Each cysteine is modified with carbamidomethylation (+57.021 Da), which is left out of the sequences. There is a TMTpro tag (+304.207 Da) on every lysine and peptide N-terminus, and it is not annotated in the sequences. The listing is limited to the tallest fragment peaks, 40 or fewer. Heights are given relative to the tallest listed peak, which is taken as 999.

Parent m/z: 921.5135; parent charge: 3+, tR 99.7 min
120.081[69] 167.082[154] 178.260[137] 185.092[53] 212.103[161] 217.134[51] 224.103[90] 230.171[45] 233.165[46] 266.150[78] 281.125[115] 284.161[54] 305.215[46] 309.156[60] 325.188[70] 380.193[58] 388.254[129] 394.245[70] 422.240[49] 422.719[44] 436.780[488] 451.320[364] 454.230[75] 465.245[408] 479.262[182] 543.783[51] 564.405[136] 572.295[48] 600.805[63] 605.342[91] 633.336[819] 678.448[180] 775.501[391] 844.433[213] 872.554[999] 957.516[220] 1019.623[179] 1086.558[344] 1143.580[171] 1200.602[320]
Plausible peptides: {"CPAPNLEGGPSVFIFPPNIK": "99%"}
Theoretical neutral mass: 2761.5122 Da
Bonds covered: 13 of 19
Observed mass: 2761.519 Da
Stretches of unproven order: P2-A3, P4-N5, P10-I14
Matched peaks:
120.081[69][imm(F)] 167.082[154][PS-H2O internal] 178.260[137][unknown] 185.092[53][PS internal] 212.103[161][PN internal] 217.134[51][unknown] 224.103[90][unknown] 230.171[45][unknown] 233.165[46][unknown] 266.150[78][PAP internal] 281.125[115][unknown] 284.161[54][PSV internal] 305.215[46][whole tag] 309.156[60][PPN internal] 325.188[70][PNL internal] 380.193[58][PAPN internal] 388.254[129][y4^2+] 394.245[70][unknown] 422.240[49][PPNI internal] 422.719[44][unknown] 436.780[488][y5^2+] 451.320[364][y1] 454.230[75][PNLE internal] 465.245[408][b1] 479.262[182][unknown] 543.783[51][unknown] 564.405[136][y2] 572.295[48][unknown] 600.805[63][unknown] 605.342[91][a3] 633.336[819][b3] 678.448[180][y3] 775.501[391][y4] 844.433[213][b5] 872.554[999][y5] 957.516[220][b6] 1019.623[179][y6] 1086.558[344][b7] 1143.580[171][b8] 1200.602[320][b9]

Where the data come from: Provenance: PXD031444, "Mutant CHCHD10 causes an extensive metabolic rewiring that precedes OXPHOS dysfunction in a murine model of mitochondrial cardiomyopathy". Organism of origin: Mus musculus. The sample: material: heart. Proteins were digested with trypsin. Instrument: Orbitrap Fusion Lumos; fragmentation: HCD.